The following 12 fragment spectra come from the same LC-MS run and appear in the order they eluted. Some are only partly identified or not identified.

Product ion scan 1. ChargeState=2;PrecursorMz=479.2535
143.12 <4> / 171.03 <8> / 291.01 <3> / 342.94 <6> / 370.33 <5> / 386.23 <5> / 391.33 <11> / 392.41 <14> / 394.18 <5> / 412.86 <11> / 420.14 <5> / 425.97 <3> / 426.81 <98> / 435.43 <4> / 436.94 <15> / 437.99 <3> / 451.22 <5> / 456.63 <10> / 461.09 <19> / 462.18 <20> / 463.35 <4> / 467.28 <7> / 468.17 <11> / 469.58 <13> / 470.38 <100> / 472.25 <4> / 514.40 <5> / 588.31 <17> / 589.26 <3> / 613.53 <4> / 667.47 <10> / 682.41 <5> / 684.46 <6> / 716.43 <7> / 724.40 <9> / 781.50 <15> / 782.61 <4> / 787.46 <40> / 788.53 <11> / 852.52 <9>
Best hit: AVAKPAEGGAS [very high, 99%]
Precursor error: -0.3 ppm; Bond coverage: 9 of 10; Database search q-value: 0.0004; Stretches of unproven order: A1-V2
Identified fragments:
143.12 <4> a2 / 171.03 <8> b2 / 291.01 <3> unknown / 342.94 <6> unknown / 370.33 <5> b4 / 386.23 <5> unknown / 391.33 <11> b9^2 / 392.41 <14> unknown / 394.18 <5> y9^2 / 412.86 <11> unknown / 420.14 <5> y5 / 425.97 <3> unknown / 426.81 <98> b10^2 / 435.43 <4> unknown / 436.94 <15> unknown / 437.99 <3> unknown / 451.22 <5> unknown / 456.63 <10> unknown / 461.09 <19> unknown / 462.18 <20> unknown / 463.35 <4> unknown / 467.28 <7> b5 / 468.17 <11> unknown / 469.58 <13> unknown / 470.38 <100> precursor-H2O^2 / 472.25 <4> unknown / 514.40 <5> unknown / 588.31 <17> y7 / 589.26 <3> y7 M+1 / 613.53 <4> unknown / 667.47 <10> b7 / 682.41 <5> unknown / 684.46 <6> unknown / 716.43 <7> y8 / 724.40 <9> b8 / 781.50 <15> b9 / 782.61 <4> b9 M+1 / 787.46 <40> y9 / 788.53 <11> y9 M+1 / 852.52 <9> b10

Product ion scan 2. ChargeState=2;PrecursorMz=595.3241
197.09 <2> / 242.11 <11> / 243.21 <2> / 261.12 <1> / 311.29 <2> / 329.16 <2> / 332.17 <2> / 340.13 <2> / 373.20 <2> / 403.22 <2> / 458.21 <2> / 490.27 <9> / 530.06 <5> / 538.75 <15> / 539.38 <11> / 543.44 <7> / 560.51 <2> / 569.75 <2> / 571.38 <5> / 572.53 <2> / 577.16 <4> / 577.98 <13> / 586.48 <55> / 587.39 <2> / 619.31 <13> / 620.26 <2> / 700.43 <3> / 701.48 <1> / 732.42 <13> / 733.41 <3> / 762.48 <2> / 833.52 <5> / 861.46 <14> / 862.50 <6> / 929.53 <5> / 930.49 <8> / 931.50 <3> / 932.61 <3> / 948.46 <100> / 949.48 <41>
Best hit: LKSELESAAGGK [very high, 99%]
Precursor error: -1.2 ppm; Bond coverage: 9 of 11; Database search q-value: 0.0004; Stretches of unproven order: G10-K12
Identified fragments:
197.09 <2> unknown / 242.11 <11> b2 / 243.21 <2> unknown / 261.12 <1> unknown / 311.29 <2> b3-H2O / 329.16 <2> b3 / 332.17 <2> y4 / 340.13 <2> unknown / 373.20 <2> unknown / 403.22 <2> y5 / 458.21 <2> b4 / 490.27 <9> y6 / 530.06 <5> unknown / 538.75 <15> y11^2 / 539.38 <11> unknown / 543.44 <7> a5 / 560.51 <2> unknown / 569.75 <2> unknown / 571.38 <5> b5 / 572.53 <2> b5 M+1 / 577.16 <4> unknown / 577.98 <13> unknown / 586.48 <55> precursor-H2O^2 / 587.39 <2> unknown / 619.31 <13> y7 / 620.26 <2> y7 M+1 / 700.43 <3> b6 / 701.48 <1> b6 M+1 / 732.42 <13> y8 / 733.41 <3> y8 M+1 / 762.48 <2> unknown / 833.52 <5> unknown / 861.46 <14> y9 / 862.50 <6> y9 M+1 / 929.53 <5> b9 / 930.49 <8> y10-H2O / 931.50 <3> unknown / 932.61 <3> unknown / 948.46 <100> y10 / 949.48 <41> y10 M+1

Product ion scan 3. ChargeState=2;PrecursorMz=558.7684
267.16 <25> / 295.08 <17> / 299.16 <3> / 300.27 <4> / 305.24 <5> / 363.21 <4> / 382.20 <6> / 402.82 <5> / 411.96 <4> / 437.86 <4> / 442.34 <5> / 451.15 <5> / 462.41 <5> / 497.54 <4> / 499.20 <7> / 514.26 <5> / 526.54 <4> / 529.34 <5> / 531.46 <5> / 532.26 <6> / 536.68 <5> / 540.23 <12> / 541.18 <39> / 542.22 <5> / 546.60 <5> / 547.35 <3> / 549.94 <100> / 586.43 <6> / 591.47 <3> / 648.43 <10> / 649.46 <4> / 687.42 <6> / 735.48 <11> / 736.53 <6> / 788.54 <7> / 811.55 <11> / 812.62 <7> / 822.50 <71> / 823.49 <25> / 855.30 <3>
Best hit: FFSSGEVTSR [very high, 99%]
Precursor error: -2.2 ppm; Bond coverage: 6 of 9; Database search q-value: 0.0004; Stretches of unproven order: T8-R10
Identified fragments:
267.16 <25> a2 / 295.08 <17> b2 / 299.16 <3> unknown / 300.27 <4> unknown / 305.24 <5> unknown / 363.21 <4> y3 / 382.20 <6> b3 / 402.82 <5> unknown / 411.96 <4> unknown / 437.86 <4> unknown / 442.34 <5> unknown / 451.15 <5> unknown / 462.41 <5> y4 / 497.54 <4> unknown / 499.20 <7> unknown / 514.26 <5> unknown / 526.54 <4> unknown / 529.34 <5> unknown / 531.46 <5> unknown / 532.26 <6> unknown / 536.68 <5> unknown / 540.23 <12> unknown / 541.18 <39> unknown / 542.22 <5> unknown / 546.60 <5> unknown / 547.35 <3> unknown / 549.94 <100> precursor-H2O^2 / 586.43 <6> unknown / 591.47 <3> y5 / 648.43 <10> y6 / 649.46 <4> y6 M+1 / 687.42 <6> unknown / 735.48 <11> y7 / 736.53 <6> unknown / 788.54 <7> unknown / 811.55 <11> unknown / 812.62 <7> unknown / 822.50 <71> y8 / 823.49 <25> y8 M+1 / 855.30 <3> unknown

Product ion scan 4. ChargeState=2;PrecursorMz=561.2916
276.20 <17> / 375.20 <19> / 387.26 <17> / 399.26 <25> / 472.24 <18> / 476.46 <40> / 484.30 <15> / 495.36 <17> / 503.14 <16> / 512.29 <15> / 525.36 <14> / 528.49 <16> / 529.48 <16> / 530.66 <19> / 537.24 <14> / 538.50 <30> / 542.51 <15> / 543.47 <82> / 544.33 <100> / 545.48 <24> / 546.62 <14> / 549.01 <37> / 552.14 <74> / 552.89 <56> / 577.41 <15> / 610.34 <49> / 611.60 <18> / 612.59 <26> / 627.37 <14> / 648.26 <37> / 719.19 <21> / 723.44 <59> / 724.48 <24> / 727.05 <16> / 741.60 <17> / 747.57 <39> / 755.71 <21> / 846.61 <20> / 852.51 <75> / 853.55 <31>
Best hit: LGVEIDNAYK [high, 90%]
Precursor error: -6.9 ppm; Bond coverage: 6 of 9; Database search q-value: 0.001; Stretches of unproven order: L1-G2, A8-K10
Identified fragments:
276.20 <17> unknown / 375.20 <19> unknown / 387.26 <17> unknown / 399.26 <25> b4 / 472.24 <18> unknown / 476.46 <40> y8^2 / 484.30 <15> unknown / 495.36 <17> y4 / 503.14 <16> unknown / 512.29 <15> b5 / 525.36 <14> unknown / 528.49 <16> unknown / 529.48 <16> unknown / 530.66 <19> unknown / 537.24 <14> unknown / 538.50 <30> unknown / 542.51 <15> unknown / 543.47 <82> unknown / 544.33 <100> unknown / 545.48 <24> unknown / 546.62 <14> unknown / 549.01 <37> unknown / 552.14 <74> precursor-H2O^2 / 552.89 <56> unknown / 577.41 <15> unknown / 610.34 <49> y5 / 611.60 <18> unknown / 612.59 <26> unknown / 627.37 <14> b6 / 648.26 <37> unknown / 719.19 <21> unknown / 723.44 <59> y6 / 724.48 <24> y6 M+1 / 727.05 <16> unknown / 741.60 <17> b7 / 747.57 <39> unknown / 755.71 <21> unknown / 846.61 <20> unknown / 852.51 <75> y7 / 853.55 <31> y7 M+1

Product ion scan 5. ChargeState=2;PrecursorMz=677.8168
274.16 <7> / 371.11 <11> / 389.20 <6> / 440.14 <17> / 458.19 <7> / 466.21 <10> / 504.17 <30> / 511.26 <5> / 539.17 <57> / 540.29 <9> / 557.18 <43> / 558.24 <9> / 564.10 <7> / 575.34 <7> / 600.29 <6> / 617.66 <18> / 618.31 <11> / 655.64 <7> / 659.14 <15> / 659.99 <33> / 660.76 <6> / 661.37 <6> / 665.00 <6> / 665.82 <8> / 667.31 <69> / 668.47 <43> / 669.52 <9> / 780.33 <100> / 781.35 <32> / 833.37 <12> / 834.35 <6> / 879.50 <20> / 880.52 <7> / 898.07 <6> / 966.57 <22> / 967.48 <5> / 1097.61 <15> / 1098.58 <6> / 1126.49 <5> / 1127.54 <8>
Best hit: EQMSVLYDDVR [very high, 99%]
Precursor error: -3.3 ppm; Bond coverage: 7 of 10; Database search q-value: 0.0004; Stretches of unproven order: E1-Q2, V10-R11
Identified fragments:
274.16 <7> y2 / 371.11 <11> b3-H2O / 389.20 <6> unknown / 440.14 <17> y7^2 / 458.19 <7> b4-H2O / 466.21 <10> unknown / 504.17 <30> y4 / 511.26 <5> unknown / 539.17 <57> unknown / 540.29 <9> unknown / 557.18 <43> b5-H2O / 558.24 <9> unknown / 564.10 <7> unknown / 575.34 <7> b5 / 600.29 <6> unknown / 617.66 <18> unknown / 618.31 <11> unknown / 655.64 <7> unknown / 659.14 <15> unknown / 659.99 <33> unknown / 660.76 <6> unknown / 661.37 <6> unknown / 665.00 <6> unknown / 665.82 <8> unknown / 667.31 <69> y5 / 668.47 <43> unknown / 669.52 <9> unknown / 780.33 <100> y6 / 781.35 <32> y6 M+1 / 833.37 <12> b7-H2O / 834.35 <6> unknown / 879.50 <20> y7 / 880.52 <7> y7 M+1 / 898.07 <6> unknown / 966.57 <22> y8 / 967.48 <5> y8 M+1 / 1097.61 <15> y9 / 1098.58 <6> y9 M+1 / 1126.49 <5> unknown / 1127.54 <8> unknown

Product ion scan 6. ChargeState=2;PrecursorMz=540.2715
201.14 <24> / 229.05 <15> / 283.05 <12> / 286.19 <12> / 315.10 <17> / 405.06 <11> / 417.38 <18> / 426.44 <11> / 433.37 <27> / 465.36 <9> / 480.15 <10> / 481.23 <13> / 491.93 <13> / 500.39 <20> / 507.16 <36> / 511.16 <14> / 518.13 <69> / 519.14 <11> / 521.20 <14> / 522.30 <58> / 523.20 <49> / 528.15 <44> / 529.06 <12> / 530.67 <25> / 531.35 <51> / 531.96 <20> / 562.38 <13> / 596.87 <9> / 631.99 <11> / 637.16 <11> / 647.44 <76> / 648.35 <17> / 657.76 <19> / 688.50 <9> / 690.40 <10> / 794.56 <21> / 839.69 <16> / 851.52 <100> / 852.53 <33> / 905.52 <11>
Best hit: DLGFETEIR [very high, 99%]
Precursor error: -1.0 ppm; Bond coverage: 6 of 8; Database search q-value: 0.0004; Stretches of unproven order: D1-L2, E7-I8
Identified fragments:
201.14 <24> a2 / 229.05 <15> unknown / 283.05 <12> unknown / 286.19 <12> b3 / 315.10 <17> unknown / 405.06 <11> unknown / 417.38 <18> y3 / 426.44 <11> y7^2 / 433.37 <27> b4 / 465.36 <9> unknown / 480.15 <10> unknown / 481.23 <13> unknown / 491.93 <13> unknown / 500.39 <20> y4-H2O / 507.16 <36> unknown / 511.16 <14> unknown / 518.13 <69> unknown / 519.14 <11> unknown / 521.20 <14> unknown / 522.30 <58> unknown / 523.20 <49> unknown / 528.15 <44> unknown / 529.06 <12> unknown / 530.67 <25> unknown / 531.35 <51> precursor-H2O^2 / 531.96 <20> unknown / 562.38 <13> b5 / 596.87 <9> unknown / 631.99 <11> unknown / 637.16 <11> unknown / 647.44 <76> y5 / 648.35 <17> y5 M+1 / 657.76 <19> unknown / 688.50 <9> unknown / 690.40 <10> unknown / 794.56 <21> y6 / 839.69 <16> unknown / 851.52 <100> y7 / 852.53 <33> y7 M+1 / 905.52 <11> b8

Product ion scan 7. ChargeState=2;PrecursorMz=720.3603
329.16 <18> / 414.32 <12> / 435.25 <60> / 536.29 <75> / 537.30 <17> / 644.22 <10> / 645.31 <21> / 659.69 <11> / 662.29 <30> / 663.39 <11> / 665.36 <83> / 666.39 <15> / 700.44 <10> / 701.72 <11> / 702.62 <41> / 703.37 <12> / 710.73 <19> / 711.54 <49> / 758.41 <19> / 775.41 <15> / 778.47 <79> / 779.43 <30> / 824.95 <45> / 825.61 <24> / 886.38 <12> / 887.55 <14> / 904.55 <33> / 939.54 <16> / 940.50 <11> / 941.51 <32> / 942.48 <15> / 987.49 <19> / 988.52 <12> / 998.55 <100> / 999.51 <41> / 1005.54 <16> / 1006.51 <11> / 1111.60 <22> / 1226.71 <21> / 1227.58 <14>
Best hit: VNDLGYLETPYR [very high, 99%]
Precursor error: -2.2 ppm; Bond coverage: 8 of 11; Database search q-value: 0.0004; Stretches of unproven order: V1-N2, P10-R12
Identified fragments:
329.16 <18> b3 / 414.32 <12> a4 / 435.25 <60> y3 / 536.29 <75> y4 / 537.30 <17> y4 M+1 / 644.22 <10> unknown / 645.31 <21> b6-NH3 / 659.69 <11> unknown / 662.29 <30> b6 / 663.39 <11> b6 M+1 / 665.36 <83> y5 / 666.39 <15> y5 M+1 / 700.44 <10> unknown / 701.72 <11> unknown / 702.62 <41> unknown / 703.37 <12> unknown / 710.73 <19> unknown / 711.54 <49> precursor-H2O^2 / 758.41 <19> b7-NH3 / 775.41 <15> b7 / 778.47 <79> y6 / 779.43 <30> y6 M+1 / 824.95 <45> unknown / 825.61 <24> unknown / 886.38 <12> b8-H2O / 887.55 <14> unknown / 904.55 <33> b8 / 939.54 <16> unknown / 940.50 <11> unknown / 941.51 <32> y7 / 942.48 <15> y7 M+1 / 987.49 <19> b9-H2O / 988.52 <12> unknown / 998.55 <100> y8 / 999.51 <41> y8 M+1 / 1005.54 <16> b9 / 1006.51 <11> b9 M+1 / 1111.60 <22> y9 / 1226.71 <21> y10 / 1227.58 <14> y10 M+1

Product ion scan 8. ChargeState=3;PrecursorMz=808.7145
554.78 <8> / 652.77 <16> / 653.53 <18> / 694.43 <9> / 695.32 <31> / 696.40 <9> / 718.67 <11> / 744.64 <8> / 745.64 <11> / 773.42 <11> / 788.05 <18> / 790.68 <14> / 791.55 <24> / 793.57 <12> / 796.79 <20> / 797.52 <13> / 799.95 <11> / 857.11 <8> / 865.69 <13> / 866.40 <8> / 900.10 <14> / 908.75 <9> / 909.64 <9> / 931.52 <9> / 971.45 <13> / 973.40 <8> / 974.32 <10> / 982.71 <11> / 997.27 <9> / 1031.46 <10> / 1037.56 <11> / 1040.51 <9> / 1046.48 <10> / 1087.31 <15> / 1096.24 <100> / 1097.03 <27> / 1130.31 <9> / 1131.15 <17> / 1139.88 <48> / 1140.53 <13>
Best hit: KQYEDLM[Oxidation]LATDEYLSM[Oxidation]QVSK [high, 90%]
Precursor error: -0.8 ppm; Bond coverage: 8 of 19; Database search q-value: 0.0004; Stretches of unproven order: K1-L8, T10-E12, Y13-L14, S15-M16
Identified fragments:
554.78 <8> b9^2 / 652.77 <16> unknown / 653.53 <18> unknown / 694.43 <9> y12^2 / 695.32 <31> y6 / 696.40 <9> y6 M+1 / 718.67 <11> unknown / 744.64 <8> unknown / 745.64 <11> unknown / 773.42 <11> unknown / 788.05 <18> unknown / 790.68 <14> unknown / 791.55 <24> unknown / 793.57 <12> unknown / 796.79 <20> unknown / 797.52 <13> unknown / 799.95 <11> unknown / 857.11 <8> unknown / 865.69 <13> b14^2 / 866.40 <8> unknown / 900.10 <14> unknown / 908.75 <9> unknown / 909.64 <9> unknown / 931.52 <9> unknown / 971.45 <13> y8 / 973.40 <8> unknown / 974.32 <10> unknown / 982.71 <11> b16^2 / 997.27 <9> unknown / 1031.46 <10> unknown / 1037.56 <11> b8 or b17-H2O^2 / 1040.51 <9> unknown / 1046.48 <10> b17^2 / 1087.31 <15> unknown / 1096.24 <100> b18^2 / 1097.03 <27> unknown / 1130.31 <9> unknown / 1131.15 <17> unknown / 1139.88 <48> b19^2 / 1140.53 <13> unknown

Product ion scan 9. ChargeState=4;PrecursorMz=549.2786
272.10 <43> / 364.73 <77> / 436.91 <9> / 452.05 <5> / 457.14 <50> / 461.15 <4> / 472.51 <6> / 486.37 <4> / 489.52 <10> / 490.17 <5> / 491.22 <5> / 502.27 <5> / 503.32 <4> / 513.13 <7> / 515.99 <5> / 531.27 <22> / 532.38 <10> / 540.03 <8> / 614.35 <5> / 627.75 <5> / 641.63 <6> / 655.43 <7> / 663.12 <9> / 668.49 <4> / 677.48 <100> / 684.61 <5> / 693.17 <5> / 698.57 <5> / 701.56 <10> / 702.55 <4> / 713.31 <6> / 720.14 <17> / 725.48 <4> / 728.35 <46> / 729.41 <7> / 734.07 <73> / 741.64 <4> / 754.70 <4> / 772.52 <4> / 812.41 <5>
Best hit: AADVGADLVGKVEAGIPEDDPR [high, 90%]
Precursor error: -2.8 ppm; Bond coverage: 7 of 21; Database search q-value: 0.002; Stretches of unproven order: A1-L8, K11-G15, P17-E18, P21-R22
Identified fragments:
272.10 <43> y2 / 364.73 <77> y6^2 / 436.91 <9> y12-H2O^3 or y12-NH3^3 / 452.05 <5> unknown / 457.14 <50> unknown / 461.15 <4> unknown / 472.51 <6> unknown / 486.37 <4> unknown / 489.52 <10> unknown / 490.17 <5> unknown / 491.22 <5> unknown / 502.27 <5> y4 / 503.32 <4> unknown / 513.13 <7> unknown / 515.99 <5> unknown / 531.27 <22> unknown / 532.38 <10> unknown / 540.03 <8> unknown / 614.35 <5> unknown / 627.75 <5> unknown / 641.63 <6> unknown / 655.43 <7> unknown / 663.12 <9> y12^2 / 668.49 <4> unknown / 677.48 <100> b15^2 / 684.61 <5> unknown / 693.17 <5> unknown / 698.57 <5> unknown / 701.56 <10> unknown / 702.55 <4> unknown / 713.31 <6> b8 / 720.14 <17> unknown / 725.48 <4> unknown / 728.35 <46> y6 / 729.41 <7> y6 M+1 / 734.07 <73> b16^2 / 741.64 <4> unknown / 754.70 <4> unknown / 772.52 <4> unknown / 812.41 <5> b9

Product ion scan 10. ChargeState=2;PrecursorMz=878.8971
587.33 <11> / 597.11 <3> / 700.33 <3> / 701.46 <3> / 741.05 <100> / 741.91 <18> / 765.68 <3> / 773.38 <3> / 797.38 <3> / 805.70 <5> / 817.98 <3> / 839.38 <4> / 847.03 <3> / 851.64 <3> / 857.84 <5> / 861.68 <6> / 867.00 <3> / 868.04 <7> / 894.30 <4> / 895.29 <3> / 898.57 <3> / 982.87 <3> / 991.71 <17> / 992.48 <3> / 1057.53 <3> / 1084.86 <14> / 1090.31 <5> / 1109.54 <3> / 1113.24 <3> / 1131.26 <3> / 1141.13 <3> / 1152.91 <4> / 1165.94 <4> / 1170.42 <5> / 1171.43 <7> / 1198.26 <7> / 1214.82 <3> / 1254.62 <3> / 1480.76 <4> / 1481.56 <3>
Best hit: LYPEFM[Oxidation]MELPDAER [moderate, 75%]; or LYPEFMM[Oxidation]ELPDAER [very low, 15%]
Positional isomers that this scan does not fully resolve.
Identified fragments (best match):
587.33 <11> y5 / 597.11 <3> unknown / 700.33 <3> y6 / 701.46 <3> unknown / 741.05 <100> y12^2 / 741.91 <18> unknown / 765.68 <3> unknown / 773.38 <3> unknown / 797.38 <3> b6 / 805.70 <5> unknown / 817.98 <3> unknown / 839.38 <4> unknown / 847.03 <3> unknown / 851.64 <3> unknown / 857.84 <5> unknown / 861.68 <6> unknown / 867.00 <3> unknown / 868.04 <7> unknown / 894.30 <4> unknown / 895.29 <3> unknown / 898.57 <3> unknown / 982.87 <3> unknown / 991.71 <17> unknown / 992.48 <3> unknown / 1057.53 <3> b8 / 1084.86 <14> unknown / 1090.31 <5> unknown / 1109.54 <3> unknown / 1113.24 <3> unknown / 1131.26 <3> unknown / 1141.13 <3> unknown / 1152.91 <4> unknown / 1165.94 <4> unknown / 1170.42 <5> b9 / 1171.43 <7> unknown / 1198.26 <7> unknown / 1214.82 <3> unknown / 1254.62 <3> y10 / 1480.76 <4> y12 / 1481.56 <3> unknown

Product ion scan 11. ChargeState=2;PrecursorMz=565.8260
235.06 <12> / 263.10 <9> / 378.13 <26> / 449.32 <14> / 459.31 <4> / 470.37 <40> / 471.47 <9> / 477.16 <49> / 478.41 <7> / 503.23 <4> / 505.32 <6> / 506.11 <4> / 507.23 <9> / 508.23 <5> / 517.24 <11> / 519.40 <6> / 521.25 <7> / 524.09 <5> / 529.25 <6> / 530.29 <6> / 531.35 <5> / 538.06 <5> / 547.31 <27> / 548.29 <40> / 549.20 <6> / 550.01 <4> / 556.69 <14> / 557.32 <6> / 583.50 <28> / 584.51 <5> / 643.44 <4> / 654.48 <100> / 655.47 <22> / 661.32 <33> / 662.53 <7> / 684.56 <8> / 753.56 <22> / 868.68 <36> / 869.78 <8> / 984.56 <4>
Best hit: DFDVAIPIIK [very high, 99%]
Precursor error: -0.8 ppm; Bond coverage: 6 of 9; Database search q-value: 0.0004; Stretches of unproven order: D1-F2, P7-I9
Identified fragments:
235.06 <12> a2 / 263.10 <9> b2 / 378.13 <26> b3 / 449.32 <14> a4 / 459.31 <4> b4-H2O / 470.37 <40> y4 / 471.47 <9> y4 M+1 / 477.16 <49> b4 / 478.41 <7> unknown / 503.23 <4> unknown / 505.32 <6> unknown / 506.11 <4> unknown / 507.23 <9> unknown / 508.23 <5> unknown / 517.24 <11> unknown / 519.40 <6> unknown / 521.25 <7> unknown / 524.09 <5> unknown / 529.25 <6> unknown / 530.29 <6> b5-H2O / 531.35 <5> unknown / 538.06 <5> unknown / 547.31 <27> unknown / 548.29 <40> b5 / 549.20 <6> b5 M+1 / 550.01 <4> unknown / 556.69 <14> precursor-H2O^2 / 557.32 <6> unknown / 583.50 <28> y5 / 584.51 <5> y5 M+1 / 643.44 <4> b6-H2O / 654.48 <100> y6 / 655.47 <22> y6 M+1 / 661.32 <33> b6 / 662.53 <7> unknown / 684.56 <8> unknown / 753.56 <22> y7 / 868.68 <36> y8 / 869.78 <8> y8 M+1 / 984.56 <4> b9

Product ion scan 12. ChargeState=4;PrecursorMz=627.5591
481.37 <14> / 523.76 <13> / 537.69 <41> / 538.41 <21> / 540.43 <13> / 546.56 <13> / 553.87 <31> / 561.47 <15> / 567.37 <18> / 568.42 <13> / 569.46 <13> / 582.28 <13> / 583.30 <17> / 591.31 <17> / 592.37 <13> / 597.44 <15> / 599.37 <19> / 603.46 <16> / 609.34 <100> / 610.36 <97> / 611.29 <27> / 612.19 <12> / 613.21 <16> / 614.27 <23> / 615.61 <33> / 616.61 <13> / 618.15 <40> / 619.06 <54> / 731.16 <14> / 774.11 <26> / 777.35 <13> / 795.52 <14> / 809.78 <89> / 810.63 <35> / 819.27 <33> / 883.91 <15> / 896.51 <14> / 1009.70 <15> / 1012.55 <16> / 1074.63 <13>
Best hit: VFTGDQELADDLEPQFVLDVEK [low, 60%]
Identified fragments:
481.37 <14> unknown / 523.76 <13> unknown / 537.69 <41> unknown / 538.41 <21> unknown / 540.43 <13> unknown / 546.56 <13> unknown / 553.87 <31> unknown / 561.47 <15> unknown / 567.37 <18> unknown / 568.42 <13> unknown / 569.46 <13> unknown / 582.28 <13> unknown / 583.30 <17> unknown / 591.31 <17> unknown / 592.37 <13> unknown / 597.44 <15> unknown / 599.37 <19> unknown / 603.46 <16> y5 / 609.34 <100> unknown / 610.36 <97> unknown / 611.29 <27> unknown / 612.19 <12> unknown / 613.21 <16> unknown / 614.27 <23> unknown / 615.61 <33> unknown / 616.61 <13> unknown / 618.15 <40> unknown / 619.06 <54> unknown / 731.16 <14> unknown / 774.11 <26> y13^2 / 777.35 <13> b7 / 795.52 <14> unknown / 809.78 <89> y14^2 / 810.63 <35> unknown / 819.27 <33> unknown / 883.91 <15> unknown / 896.51 <14> unknown / 1009.70 <15> b18^2 / 1012.55 <16> unknown / 1074.63 <13> y9

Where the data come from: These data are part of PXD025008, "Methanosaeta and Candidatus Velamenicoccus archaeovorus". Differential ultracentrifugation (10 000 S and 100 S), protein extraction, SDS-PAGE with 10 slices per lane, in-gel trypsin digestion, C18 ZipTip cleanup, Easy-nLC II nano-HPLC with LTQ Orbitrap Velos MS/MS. Recorded for this sample: run type: fraction series; organism: Methanosaeta and Candidatus Velamenicoccus archaeovorus (enrichment culture); material: cells; medium: methanogenic medium with limonene as carbon source; fraction: gel slice 01. Digestion protease: trypsin. Instrument: LTQ Orbitrap Velos; fragmentation: CID. MS2 resolution: low (0.5 m/z tolerance).